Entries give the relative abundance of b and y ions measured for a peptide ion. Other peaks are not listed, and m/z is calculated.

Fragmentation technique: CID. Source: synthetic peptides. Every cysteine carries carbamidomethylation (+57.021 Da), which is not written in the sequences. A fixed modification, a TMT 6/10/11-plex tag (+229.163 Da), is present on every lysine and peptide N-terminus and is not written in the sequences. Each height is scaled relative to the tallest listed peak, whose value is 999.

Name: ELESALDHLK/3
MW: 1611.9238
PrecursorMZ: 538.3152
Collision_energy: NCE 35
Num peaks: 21
313.713 569 y3++
359.213 50 b1
371.226 150 y4++
376.276 999 y1
427.768 60 y5++
463.287 20 y6++
472.297 40 b2
489.360 879 y2
506.803 160 y7++
562.793 569 b8++
571.324 10 y8++
601.339 150 b3
619.335 410 b9++
626.419 200 y3
627.866 80 y9++
688.371 80 b4
741.446 170 y4
759.409 250 b5
854.530 20 y5
872.493 130 b6
987.520 509 b7

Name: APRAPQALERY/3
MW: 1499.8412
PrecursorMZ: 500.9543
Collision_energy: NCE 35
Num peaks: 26
182.081 60 y1
277.684 519 b3++
290.658 40 y4++
301.207 250 b1
313.203 110 b4++
338.182 360 y2
361.729 40 b5++
398.260 30 b2
425.758 190 b6++
438.732 260 y7++
461.277 260 b7++
467.225 120 y3
474.251 70 y8++
517.819 529 b8++
552.301 10 y9++
554.361 30 b3
580.309 250 y4
582.340 999 b9++
600.828 380 y10++
625.398 20 b4
651.346 589 y5
660.391 60 b10++
779.405 80 y6
876.457 200 y7
921.547 10 b7
947.495 70 y8

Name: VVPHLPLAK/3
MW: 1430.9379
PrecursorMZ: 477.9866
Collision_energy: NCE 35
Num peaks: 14
331.713 999 b4++
376.276 70 y1
388.255 609 b5++
428.307 80 b2
436.781 20 b6++
447.313 250 y2
493.323 80 b7++
525.360 80 b3
528.842 20 b8++
560.397 80 y3
657.450 689 y4
662.419 160 b4
770.534 10 y5
775.503 300 b5

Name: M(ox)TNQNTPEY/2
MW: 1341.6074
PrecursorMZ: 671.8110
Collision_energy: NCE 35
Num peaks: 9
311.124 10 y2
408.177 659 y3
478.253 10 b2
509.224 70 y4
592.296 20 b3
623.267 30 y5
720.355 30 b4
834.398 60 b5
935.445 999 b6

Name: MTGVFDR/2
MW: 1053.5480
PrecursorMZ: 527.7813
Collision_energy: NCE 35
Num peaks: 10
175.119 380 y1
290.146 20 y2
361.211 140 b1
437.214 30 y3
462.258 60 b2
593.304 80 y5
618.348 420 b4
694.352 210 y6
765.417 210 b5
880.444 999 b6

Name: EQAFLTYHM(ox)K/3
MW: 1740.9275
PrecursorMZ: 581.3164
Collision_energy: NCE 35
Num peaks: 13
330.689 666 y3++
376.276 833 y1
412.220 333 y4++
519.286 166 y6++
523.311 833 y2
558.308 333 b3
610.319 999 b8++
660.370 666 y3
683.837 500 b9++
705.377 666 b4
818.461 500 b5
919.509 666 b6
1082.572 500 b7

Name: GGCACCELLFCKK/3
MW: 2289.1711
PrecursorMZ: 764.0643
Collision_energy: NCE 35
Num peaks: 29
287.192 40 b1
344.213 40 b2
367.270 70 y2++
376.276 410 y1
447.286 250 y3++
504.244 190 b3
520.820 689 y4++
575.281 270 b4
577.362 390 y5++
633.904 729 y6++
698.425 180 y7++
733.534 899 y2
735.312 999 b5
778.441 160 y8++
858.456 150 y9++
893.564 639 y3
895.342 160 b6
957.959 350 b12++
973.990 70 y11++
1002.501 170 y12++
1024.385 629 b7
1040.633 709 y4
1137.469 330 b8
1153.717 270 y5
1250.553 280 b9
1266.801 100 y6
1397.621 100 b10
1555.874 20 y8
1557.652 30 b11

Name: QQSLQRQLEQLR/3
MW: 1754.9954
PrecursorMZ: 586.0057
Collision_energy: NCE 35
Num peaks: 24
175.119 70 y1
273.156 10 y4++
288.203 30 y2
329.698 10 y5++
358.229 90 b1
416.262 290 y3
471.778 100 y7++
485.785 210 b6++
486.287 220 b2
535.807 130 y8++
545.304 160 y4
549.815 160 b7++
573.319 190 b3
592.349 80 y9++
606.357 180 b8++
635.865 50 y10++
658.388 190 y5
670.878 460 b9++
686.403 180 b4
699.894 100 y11++
734.907 999 b10++
786.447 180 y6
791.449 539 b11++
814.462 110 b5

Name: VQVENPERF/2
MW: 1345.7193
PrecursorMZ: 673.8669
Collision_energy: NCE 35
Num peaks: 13
322.187 310 y2
329.239 344 b1
457.297 379 b2
548.283 276 y4
556.366 379 b3
591.327 620 b8++
662.326 655 y5
685.408 792 b4
791.368 207 y6
799.451 999 b5
890.437 241 y7
1018.495 551 y8
1025.547 482 b7

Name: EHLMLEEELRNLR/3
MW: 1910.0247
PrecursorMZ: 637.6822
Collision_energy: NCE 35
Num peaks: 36
248.639 80 b2++
279.677 20 y4++
288.203 70 y2
305.182 340 b3++
336.219 679 y5++
359.213 280 b1
370.702 400 b4++
400.741 370 y6++
402.246 200 y3
427.244 170 b5++
465.262 490 y7++
491.765 250 b6++
496.272 939 b2
529.783 230 y8++
556.286 220 b7++
558.347 60 y4
586.325 180 y9++
609.356 869 b3
620.808 260 b8++
651.845 170 y10++
671.431 80 y5
677.350 30 b9++
708.387 240 y11++
740.396 609 b4
755.400 340 b10++
776.917 999 y12++
800.474 80 y6
812.422 579 b11++
853.480 230 b5
868.964 639 b12++
929.516 60 y7
982.523 350 b6
1058.559 10 y8
1111.566 230 b7
1171.643 10 y9
1240.608 160 b8